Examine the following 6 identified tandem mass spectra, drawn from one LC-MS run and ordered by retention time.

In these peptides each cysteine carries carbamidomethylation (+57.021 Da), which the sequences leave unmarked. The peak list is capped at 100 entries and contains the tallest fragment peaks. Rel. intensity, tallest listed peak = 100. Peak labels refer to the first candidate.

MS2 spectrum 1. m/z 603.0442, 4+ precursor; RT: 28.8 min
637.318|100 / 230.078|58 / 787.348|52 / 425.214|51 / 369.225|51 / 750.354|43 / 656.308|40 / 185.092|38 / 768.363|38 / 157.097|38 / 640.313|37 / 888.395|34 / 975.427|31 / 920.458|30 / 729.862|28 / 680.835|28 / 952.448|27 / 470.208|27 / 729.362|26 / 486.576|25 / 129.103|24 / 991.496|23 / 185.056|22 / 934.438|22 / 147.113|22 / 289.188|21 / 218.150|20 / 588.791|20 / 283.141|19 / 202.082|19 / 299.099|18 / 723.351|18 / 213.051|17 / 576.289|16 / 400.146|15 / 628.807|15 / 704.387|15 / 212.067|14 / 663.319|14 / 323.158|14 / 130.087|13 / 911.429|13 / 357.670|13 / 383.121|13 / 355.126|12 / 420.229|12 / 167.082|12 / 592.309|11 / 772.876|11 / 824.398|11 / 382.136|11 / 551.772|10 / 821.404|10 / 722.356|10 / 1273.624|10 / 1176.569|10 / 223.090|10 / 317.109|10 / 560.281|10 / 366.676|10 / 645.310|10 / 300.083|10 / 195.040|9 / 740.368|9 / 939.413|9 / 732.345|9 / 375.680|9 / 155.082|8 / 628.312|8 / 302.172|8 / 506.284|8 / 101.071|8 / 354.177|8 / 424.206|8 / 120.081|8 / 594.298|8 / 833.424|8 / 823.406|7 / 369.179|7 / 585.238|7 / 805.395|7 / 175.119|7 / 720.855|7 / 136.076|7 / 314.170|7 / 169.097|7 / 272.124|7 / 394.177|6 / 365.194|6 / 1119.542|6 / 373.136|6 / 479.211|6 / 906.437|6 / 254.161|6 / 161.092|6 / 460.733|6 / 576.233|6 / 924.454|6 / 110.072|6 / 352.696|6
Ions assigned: 369.225 y3 +PRP, 506.284 y4 +H, 302.172 y5^2 +P, 704.387 y6 +T, 352.696 y6^2, 833.424 y7 +E, 920.458 y8 +S, 460.733 y8^2, 991.496 y9 +A, 560.281 y10^2 +Q, 1176.569 y11 +G, 588.791 y11^2, 1273.624 y12 +P, 637.318 y12^2, 425.214 y12^3, 680.835 y13^2 +S, 729.362 y14^2 +P, 486.576 y14^3, 772.876 y15^2 +S, 821.404 y16^2 +P, 594.298 b5, 768.363 b7 +SS, 952.448 b9 +PS, 254.161 y2-H2O, 551.772 y10-NH3^2, 628.312 y12-H2O^2, 628.807 y12-NH3^2, 365.194 b3-H2O, 576.289 b5-H2O, 663.319 b6-H2O, 750.354 b7-H2O, 375.680 b7-H2O^2, 424.206 b8-H2O^2, 934.438 b9-H2O, 740.368 a7, 924.454 a9, 155.082 internal-PG, 157.097 internal-SP-CO, 167.082 internal-SP-H2O, 185.092 internal-SP, 202.082 internal-NS, 272.124 internal-SSP, 283.141 internal-PGQ, 354.177 internal-PGQA, 369.179 internal-SPSP, 101.071 imm. Q, 110.072 imm. H, 729.862 y14^2 M+1
Proposed peptides: {"EPRPNSSPSPSPGQASETPHPRP": 0.99}
Share of listed intensity explained: 53% | Precursor neutral mass: 2408.148 Da

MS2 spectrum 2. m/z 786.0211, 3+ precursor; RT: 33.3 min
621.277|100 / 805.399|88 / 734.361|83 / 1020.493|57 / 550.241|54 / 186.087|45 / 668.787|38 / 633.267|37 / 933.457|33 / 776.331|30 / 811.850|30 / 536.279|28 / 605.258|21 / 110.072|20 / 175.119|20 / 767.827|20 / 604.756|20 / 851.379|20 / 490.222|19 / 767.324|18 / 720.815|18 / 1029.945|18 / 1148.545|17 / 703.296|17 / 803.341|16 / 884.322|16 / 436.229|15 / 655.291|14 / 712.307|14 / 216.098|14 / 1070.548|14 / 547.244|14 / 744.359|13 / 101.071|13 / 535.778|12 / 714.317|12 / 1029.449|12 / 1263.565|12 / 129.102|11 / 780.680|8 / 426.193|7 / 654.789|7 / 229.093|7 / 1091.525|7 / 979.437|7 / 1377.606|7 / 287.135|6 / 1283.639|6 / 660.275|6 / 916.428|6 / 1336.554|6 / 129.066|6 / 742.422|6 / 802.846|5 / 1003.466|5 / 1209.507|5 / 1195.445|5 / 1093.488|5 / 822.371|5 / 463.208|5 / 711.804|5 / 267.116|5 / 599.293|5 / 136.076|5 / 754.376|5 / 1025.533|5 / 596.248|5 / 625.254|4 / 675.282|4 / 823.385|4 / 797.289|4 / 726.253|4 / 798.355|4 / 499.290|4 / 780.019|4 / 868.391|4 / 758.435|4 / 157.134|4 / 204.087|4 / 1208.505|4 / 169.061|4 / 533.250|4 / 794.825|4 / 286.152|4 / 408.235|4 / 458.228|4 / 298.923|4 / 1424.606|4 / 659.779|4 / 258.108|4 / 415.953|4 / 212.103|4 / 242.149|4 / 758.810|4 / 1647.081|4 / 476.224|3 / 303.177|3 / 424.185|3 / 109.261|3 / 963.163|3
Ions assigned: 175.119 y1 +R, 303.177 y2 +Q, 463.208 y3 +C, 550.241 y4 +S, 621.277 y5 +A, 734.361 y6 +L, 805.399 y7 +A, 933.457 y8 +Q, 1020.493 y9 +S, 1091.525 y10 +A, 1148.545 y11 +G, 1263.565 y12 +D, 1377.606 y13 +N, 1029.449 y18^2, 186.087 b2 +GQ, 436.229 b4 +IH, 599.293 b5 +Y, 714.317 b6 +D, 851.379 b7 +H, 426.193 b7^2, 979.437 b8 +Q, 490.222 b8^2, 1093.488 b9 +N, 547.244 b9^2, 1208.505 b10 +D, 604.756 b10^2, 633.267 b11^2 +G, 1336.554 b12 +A, 668.787 b12^2, 712.307 b13^2 +S, 776.331 b14^2 +Q, 811.850 b15^2 +A, 868.391 b16^2 +L, 286.152 y2-NH3, 916.428 y8-NH3, 458.228 y8-H2O^2, 1003.466 y9-NH3, 169.061 b2-NH3, 596.248 b10-NH3^2, 659.779 b12-H2O^2, 660.275 b12-NH3^2, 703.296 b13-H2O^2, 767.324 b14-H2O^2, 802.846 b15-H2O^2, 803.341 b15-NH3^2, 408.235 a4, 823.385 a7, 780.019 parent-H2O^3, 129.066 internal-GA, 216.098 internal-SQ, 242.149 internal-QI, 287.135 internal-ASQ, 101.071 imm. Q, 110.072 imm. H, 136.076 imm. Y, 605.258 b10^2 M+1, 767.827 b14-H2O^2 M+1, 1029.945 y18^2 M+1, 1209.507 b10 M+1
Proposed peptides: {"GQIHYDHQNDGASQALASCQR": 0.99}
Share of listed intensity explained: 80% | Precursor neutral mass: 2355.041 Da

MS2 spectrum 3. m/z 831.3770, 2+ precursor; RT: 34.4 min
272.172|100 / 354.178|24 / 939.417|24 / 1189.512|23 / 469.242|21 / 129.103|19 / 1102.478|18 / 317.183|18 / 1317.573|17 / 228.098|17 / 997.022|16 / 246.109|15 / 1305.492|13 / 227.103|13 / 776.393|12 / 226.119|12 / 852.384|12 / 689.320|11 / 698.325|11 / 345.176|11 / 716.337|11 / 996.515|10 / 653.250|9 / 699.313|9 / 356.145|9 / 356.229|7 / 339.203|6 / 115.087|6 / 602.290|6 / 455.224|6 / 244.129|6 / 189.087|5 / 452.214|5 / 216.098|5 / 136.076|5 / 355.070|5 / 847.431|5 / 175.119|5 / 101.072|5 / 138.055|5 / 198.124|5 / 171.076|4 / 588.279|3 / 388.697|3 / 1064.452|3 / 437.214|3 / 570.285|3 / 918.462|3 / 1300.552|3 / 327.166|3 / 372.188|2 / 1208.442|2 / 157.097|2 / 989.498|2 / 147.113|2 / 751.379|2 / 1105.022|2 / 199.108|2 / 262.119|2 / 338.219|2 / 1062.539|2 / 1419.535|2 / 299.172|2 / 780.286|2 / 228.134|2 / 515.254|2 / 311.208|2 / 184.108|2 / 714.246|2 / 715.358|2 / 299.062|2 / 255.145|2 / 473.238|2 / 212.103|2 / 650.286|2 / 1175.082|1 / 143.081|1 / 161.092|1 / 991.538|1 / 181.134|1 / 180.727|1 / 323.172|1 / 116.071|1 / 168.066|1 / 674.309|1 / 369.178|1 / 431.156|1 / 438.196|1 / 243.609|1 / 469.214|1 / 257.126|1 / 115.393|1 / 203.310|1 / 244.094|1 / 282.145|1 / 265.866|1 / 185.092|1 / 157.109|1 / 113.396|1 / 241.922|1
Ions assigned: 175.119 y1 +R, 272.172 y2 +P, 515.254 y4 +QD, 602.290 y5 +S, 689.320 y6 +S, 852.384 y7 +Y, 939.417 y8 +S, 1102.478 y9 +Y, 1189.512 y10 +S, 1317.573 y11 +Q, 189.087 b2 +ST, 246.109 b3 +G, 345.176 b4 +V, 473.238 b5 +Q, 157.109 y1-H2O, 255.145 y2-NH3, 1300.552 y11-NH3, 650.286 y11-H2O^2, 171.076 b2-H2O, 228.098 b3-H2O, 327.166 b4-H2O, 455.224 b5-H2O, 161.092 a2, 317.183 a4, 129.103 internal-GV-CO, 157.097 internal-GV, 216.098 internal-QS, 228.134 internal-VQ, 244.094 internal-QD, 372.188 internal-GVQS, 101.072 imm. Q, 136.076 imm. Y
Proposed peptides: {"STGVQSYSYSSQDPR": 0.99}
Share of listed intensity explained: 54% | Precursor neutral mass: 1660.739 Da

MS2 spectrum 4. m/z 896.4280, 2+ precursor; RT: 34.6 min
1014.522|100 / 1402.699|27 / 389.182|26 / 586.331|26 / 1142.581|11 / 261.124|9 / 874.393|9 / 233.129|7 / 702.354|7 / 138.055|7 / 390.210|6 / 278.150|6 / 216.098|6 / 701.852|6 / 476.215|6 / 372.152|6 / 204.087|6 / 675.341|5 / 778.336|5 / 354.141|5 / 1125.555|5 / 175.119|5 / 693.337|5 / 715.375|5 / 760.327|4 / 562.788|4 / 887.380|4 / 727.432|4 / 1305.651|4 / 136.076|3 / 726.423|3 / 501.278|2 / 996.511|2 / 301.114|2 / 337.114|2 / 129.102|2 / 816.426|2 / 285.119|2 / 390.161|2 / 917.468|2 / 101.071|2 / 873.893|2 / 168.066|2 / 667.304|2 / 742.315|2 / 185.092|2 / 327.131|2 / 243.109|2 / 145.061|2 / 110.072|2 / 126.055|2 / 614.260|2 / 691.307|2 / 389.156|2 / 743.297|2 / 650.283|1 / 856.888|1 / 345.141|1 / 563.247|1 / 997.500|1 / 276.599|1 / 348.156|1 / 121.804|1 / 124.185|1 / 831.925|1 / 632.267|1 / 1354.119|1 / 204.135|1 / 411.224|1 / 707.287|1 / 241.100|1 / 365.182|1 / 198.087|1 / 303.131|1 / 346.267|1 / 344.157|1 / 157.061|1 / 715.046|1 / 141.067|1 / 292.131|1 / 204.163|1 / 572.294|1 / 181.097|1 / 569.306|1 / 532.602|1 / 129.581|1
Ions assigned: 175.119 y1 +R, 390.210 y3 +SQ, 586.331 y5 +PV, 715.375 y6 +E, 816.426 y7 +T, 917.468 y8 +T, 1014.522 y9 +P, 1142.581 y10 +Q, 1305.651 y11 +Y, 1402.699 y12 +P, 701.852 y12^2, 145.061 b2 +SG, 216.098 b3 +A, 303.131 b4 +S, 390.161 b5 +S, 650.283 b7 +PY, 778.336 b8 +Q, 569.306 y5-NH3, 996.511 y9-H2O, 997.500 y9-NH3, 1125.555 y10-NH3, 562.788 y10-H2O^2, 693.337 y12-NH3^2, 198.087 b3-H2O, 285.119 b4-H2O, 372.152 b5-H2O, 632.267 b7-H2O, 760.327 b8-H2O, 185.092 internal-SP, 233.129 internal-PY-CO, 261.124 internal-PY, 292.131 internal-YQ, 348.156 internal-SPY, 389.182 internal-PYQ, 476.215 internal-SPYQ, 101.071 imm. Q, 136.076 imm. Y, 702.354 y12^2 M+1
Proposed peptides: {"SGASSPYQPTTEPVSQR": 0.99}
Share of listed intensity explained: 74% | Precursor neutral mass: 1790.841 Da

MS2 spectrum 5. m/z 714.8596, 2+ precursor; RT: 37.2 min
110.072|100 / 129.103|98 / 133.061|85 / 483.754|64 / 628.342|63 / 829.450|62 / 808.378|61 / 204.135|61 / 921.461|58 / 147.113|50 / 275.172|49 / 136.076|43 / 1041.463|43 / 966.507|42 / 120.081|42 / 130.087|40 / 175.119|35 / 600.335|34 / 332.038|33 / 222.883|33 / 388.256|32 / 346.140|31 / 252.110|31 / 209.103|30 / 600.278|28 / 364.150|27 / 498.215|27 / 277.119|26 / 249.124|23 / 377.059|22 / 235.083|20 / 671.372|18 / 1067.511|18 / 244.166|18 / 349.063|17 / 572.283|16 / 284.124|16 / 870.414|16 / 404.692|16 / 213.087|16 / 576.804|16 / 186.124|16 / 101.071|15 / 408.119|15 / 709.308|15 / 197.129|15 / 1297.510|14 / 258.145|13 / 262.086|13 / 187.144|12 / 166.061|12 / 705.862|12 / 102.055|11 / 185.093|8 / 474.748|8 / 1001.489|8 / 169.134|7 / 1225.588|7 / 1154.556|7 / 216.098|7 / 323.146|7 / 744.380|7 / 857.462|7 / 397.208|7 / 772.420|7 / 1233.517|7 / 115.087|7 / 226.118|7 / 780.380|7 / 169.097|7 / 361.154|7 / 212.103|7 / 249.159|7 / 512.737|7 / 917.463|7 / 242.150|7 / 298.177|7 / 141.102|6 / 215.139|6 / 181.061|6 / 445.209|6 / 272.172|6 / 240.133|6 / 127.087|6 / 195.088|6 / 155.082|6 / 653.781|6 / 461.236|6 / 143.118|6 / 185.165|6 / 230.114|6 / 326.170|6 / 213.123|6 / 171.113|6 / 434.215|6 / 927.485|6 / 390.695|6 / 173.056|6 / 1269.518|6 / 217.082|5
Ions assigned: 147.113 y1 +K, 204.135 y2 +G, 275.172 y3 +A, 388.256 y4 +I, 600.335 y6 +PD, 671.372 y7 +A, 772.420 y8 +T, 829.450 y9 +G, 966.507 y10 +H, 483.754 y10^2, 576.804 y12^2 +SV, 277.119 b2 +FE, 364.150 b3 +S, 600.278 b5 +VH, 1041.463 b10, 1154.556 b11 +I, 1225.588 b12 +A, 129.103 y1-H2O, 130.087 y1-NH3, 186.124 y2-H2O, 258.145 y3-NH3, 474.748 y10-H2O^2, 346.140 b3-H2O, 445.209 b4-H2O, 249.124 a2, 572.283 a5, 705.862 parent-H2O^2, 141.102 internal-AP-CO, 169.097 internal-AP, 185.093 internal-PD-CO, 195.088 internal-HG, 212.103 internal-GTA-H2O, 213.087 internal-PD, 217.082 internal-ES, 230.114 internal-GTA, 242.150 internal-IAG, 284.124 internal-APD, 326.170 internal-PDI, 397.208 internal-APDI, 102.055 imm. E, 110.072 imm. H, 120.081 imm. F
Proposed peptides: {"FESVHGTAPDIAGK": 0.99}
Share of listed intensity explained: 54% | Precursor neutral mass: 1427.705 Da

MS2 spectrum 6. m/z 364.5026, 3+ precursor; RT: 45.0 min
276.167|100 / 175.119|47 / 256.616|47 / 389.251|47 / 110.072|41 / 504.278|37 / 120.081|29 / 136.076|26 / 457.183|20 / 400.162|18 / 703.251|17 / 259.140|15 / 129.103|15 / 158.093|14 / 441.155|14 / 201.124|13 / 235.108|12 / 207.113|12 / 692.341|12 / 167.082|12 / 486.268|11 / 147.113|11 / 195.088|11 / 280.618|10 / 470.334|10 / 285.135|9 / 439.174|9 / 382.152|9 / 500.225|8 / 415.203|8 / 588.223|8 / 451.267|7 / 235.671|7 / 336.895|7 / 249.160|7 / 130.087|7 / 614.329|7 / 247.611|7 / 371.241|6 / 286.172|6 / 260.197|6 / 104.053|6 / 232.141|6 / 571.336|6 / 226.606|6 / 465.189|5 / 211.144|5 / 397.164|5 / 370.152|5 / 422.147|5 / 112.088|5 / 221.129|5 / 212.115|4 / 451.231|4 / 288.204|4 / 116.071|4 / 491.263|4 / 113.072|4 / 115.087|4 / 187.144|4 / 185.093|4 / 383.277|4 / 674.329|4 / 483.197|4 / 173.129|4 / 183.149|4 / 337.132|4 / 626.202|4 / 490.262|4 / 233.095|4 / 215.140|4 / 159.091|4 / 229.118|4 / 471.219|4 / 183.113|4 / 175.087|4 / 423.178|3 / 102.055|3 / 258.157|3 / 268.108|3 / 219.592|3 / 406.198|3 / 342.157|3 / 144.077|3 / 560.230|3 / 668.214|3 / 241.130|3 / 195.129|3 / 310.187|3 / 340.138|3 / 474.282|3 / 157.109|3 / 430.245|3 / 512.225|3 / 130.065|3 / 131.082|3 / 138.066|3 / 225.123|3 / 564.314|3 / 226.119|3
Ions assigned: 175.119 y1 +R, 276.167 y2 +T, 389.251 y3 +L, 195.129 y3^2, 504.278 y4 +D, 692.341 y6 +GM, 415.203 y7^2 +H, 400.162 b3 +N(+0.98)FH, 457.183 b4 +G, 588.223 b5 +M, 703.251 b6 +D, 157.109 y1-H2O, 158.093 y1-NH3, 258.157 y2-H2O, 259.140 y2-NH3, 371.241 y3-H2O, 486.268 y4-H2O, 674.329 y6-H2O, 406.198 y7-H2O^2, 382.152 b3-H2O, 439.174 b4-H2O, 235.108 a2, 560.230 a5, 187.144 internal-LT-CO, 195.088 internal-HG, 201.124 internal-DL-CO, 215.140 internal-LT, 229.118 internal-DL, 285.135 internal-FH, 342.157 internal-FHG, 441.155 internal-HGMD, 104.053 imm. M, 110.072 imm. H, 112.088 imm. R-NH3, 120.081 imm. F
Proposed peptides: {"N(+0.98)FHGMDLTR": 0.99}
Share of listed intensity explained: 58% | Precursor neutral mass: 1090.486 Da

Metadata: organism=Homo sapiens. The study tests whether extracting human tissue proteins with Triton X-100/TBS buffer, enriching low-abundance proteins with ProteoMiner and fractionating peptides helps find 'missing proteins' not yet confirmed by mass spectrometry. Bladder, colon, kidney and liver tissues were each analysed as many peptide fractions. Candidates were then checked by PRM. Sample conditions: material: bladder tissue; method: LC-MS/MS, Q Exactive HF. Fragmentation technique: HCD.